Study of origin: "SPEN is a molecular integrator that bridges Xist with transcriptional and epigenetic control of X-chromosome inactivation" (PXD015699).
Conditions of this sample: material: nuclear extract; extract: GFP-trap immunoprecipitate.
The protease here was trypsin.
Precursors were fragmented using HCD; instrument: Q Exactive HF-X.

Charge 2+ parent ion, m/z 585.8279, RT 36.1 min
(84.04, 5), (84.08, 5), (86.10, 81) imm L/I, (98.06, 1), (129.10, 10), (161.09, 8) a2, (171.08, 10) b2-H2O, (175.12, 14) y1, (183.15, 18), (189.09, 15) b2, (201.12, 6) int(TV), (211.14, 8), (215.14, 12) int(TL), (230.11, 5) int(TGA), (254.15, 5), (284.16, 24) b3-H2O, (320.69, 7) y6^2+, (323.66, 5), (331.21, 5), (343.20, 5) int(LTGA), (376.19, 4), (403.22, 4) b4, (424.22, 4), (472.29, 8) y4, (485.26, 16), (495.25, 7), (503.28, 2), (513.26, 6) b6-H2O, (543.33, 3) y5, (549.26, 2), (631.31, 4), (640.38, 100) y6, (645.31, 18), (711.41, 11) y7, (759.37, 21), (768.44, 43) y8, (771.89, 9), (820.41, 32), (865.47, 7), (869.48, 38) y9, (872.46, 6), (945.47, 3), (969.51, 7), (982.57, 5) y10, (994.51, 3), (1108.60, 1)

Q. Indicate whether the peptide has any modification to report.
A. Negative.

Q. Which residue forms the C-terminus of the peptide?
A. R, that is, arginine.

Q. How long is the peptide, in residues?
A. It has 12 residues.

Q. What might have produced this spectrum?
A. STLTGAPAPTVR
Match confidence: very strong